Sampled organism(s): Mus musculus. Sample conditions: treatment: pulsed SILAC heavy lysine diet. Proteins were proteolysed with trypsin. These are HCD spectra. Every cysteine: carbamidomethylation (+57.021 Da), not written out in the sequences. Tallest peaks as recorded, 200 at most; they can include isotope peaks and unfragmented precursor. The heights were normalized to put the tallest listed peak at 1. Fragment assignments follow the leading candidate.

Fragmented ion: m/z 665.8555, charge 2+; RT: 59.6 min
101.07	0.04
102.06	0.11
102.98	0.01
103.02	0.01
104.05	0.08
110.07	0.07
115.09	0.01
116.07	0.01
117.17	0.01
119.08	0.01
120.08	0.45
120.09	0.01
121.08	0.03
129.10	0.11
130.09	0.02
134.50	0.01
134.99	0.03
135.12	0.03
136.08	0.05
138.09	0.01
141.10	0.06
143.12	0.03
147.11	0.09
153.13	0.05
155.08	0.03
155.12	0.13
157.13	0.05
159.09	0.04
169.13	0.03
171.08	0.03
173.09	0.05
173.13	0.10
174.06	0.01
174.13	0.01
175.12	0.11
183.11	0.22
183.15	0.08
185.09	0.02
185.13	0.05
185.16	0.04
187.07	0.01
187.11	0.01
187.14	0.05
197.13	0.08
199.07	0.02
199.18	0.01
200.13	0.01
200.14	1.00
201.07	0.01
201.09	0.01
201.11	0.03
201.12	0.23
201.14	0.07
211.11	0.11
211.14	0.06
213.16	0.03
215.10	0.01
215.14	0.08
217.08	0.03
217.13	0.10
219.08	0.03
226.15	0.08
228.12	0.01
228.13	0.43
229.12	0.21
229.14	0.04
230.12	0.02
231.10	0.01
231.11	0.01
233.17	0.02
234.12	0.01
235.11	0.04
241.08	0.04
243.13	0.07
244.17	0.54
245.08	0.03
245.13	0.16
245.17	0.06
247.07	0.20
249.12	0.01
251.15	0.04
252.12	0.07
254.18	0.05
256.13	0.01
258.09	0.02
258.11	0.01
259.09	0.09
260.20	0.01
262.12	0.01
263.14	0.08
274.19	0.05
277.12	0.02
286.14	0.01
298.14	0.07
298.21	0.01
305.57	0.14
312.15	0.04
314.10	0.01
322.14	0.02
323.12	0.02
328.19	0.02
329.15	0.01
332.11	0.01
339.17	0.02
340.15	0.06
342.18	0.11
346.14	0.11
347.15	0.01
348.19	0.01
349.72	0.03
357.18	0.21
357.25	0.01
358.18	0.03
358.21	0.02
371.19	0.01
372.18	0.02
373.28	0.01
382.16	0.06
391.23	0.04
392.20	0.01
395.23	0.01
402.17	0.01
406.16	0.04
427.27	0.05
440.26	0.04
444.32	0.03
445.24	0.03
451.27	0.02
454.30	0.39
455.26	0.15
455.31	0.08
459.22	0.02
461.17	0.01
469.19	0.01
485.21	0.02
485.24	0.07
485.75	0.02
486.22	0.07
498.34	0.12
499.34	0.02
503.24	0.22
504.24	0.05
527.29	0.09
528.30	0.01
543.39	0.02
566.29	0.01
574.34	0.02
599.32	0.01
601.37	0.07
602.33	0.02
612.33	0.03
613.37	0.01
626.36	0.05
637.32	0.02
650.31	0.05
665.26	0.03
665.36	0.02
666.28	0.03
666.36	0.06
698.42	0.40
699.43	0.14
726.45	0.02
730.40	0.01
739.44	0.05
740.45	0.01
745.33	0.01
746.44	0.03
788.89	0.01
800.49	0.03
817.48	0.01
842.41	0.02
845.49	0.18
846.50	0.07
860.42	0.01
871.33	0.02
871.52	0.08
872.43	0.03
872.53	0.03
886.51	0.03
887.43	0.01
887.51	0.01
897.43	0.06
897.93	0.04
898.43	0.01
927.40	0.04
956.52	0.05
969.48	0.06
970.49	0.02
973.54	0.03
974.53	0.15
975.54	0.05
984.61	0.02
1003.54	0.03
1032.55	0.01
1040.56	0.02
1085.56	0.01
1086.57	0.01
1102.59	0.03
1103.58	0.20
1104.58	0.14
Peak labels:
| m/z | ion |
|---|---|
| 102.06 | imm(E) |
| 120.08 | imm(F) |
| 121.08 | imm(F) iso1 |
| 129.10 | y(1)-H2O |
| 130.09 | y(1)-NH3 |
| 147.11 | y(1) |
| 183.15 | PL-CO internal |
| 200.14 | a(2) |
| 211.11 | b(2)-NH3 |
| 211.14 | PL internal |
| 215.14 | LE-CO internal |
| 217.13 | FP-CO internal |
| 226.15 | y(2)-H2O |
| 228.13 | b(2) |
| 229.14 | b(2) iso1 |
| 231.10 | EE-CO internal |
| 241.08 | EE-H2O internal |
| 243.13 | LE internal |
| 244.17 | y(2) |
| 245.13 | FP internal |
| 245.17 | y(2) iso1 |
| 249.12 | EF-CO internal |
| 259.09 | EE internal |
| 277.12 | EF internal |
| 339.17 | b(3)-H2O |
| 340.15 | b(3)-NH3 |
| 342.18 | PFP internal |
| 349.72 | y(6)++ |
| 357.18 | b(3) |
| 357.25 | y(3) |
| 358.18 | b(3) iso1 |
| 358.21 | FPL internal |
| 372.18 | LEE internal |
| 392.20 | FPF internal |
| 406.16 | EEF internal |
| 454.30 | y(4) |
| 455.26 | PFPL internal |
| 455.31 | y(4) iso1 |
| 469.19 | b(4)-NH3 |
| 486.22 | b(4) |
| 601.37 | y(5) |
| 698.42 | y(6) |
| 699.43 | y(6) iso1 |
| 845.49 | y(7) |
| 846.50 | y(7) iso1 |
| 956.52 | y(8)-H2O |
| 974.53 | y(8) |
| 975.54 | y(8) iso1 |
| 1085.56 | y(9)-H2O |
| 1086.57 | y(9)-H2O iso1 |
| 1103.58 | y(9) |
| 1104.58 | y(9) iso1 |
Candidate: NLEEFPFPLPK
Posterior probability: 99%
Competing matches: n/a
Precursor error: -0.3 ppm
Cleavages seen: 9 of 10
Protein: Osteomodulin (Omd, O35103)
Protein positions: 152-162
Specificity: one end was not made by the enzyme
Residues the ladder does not order: N1-L2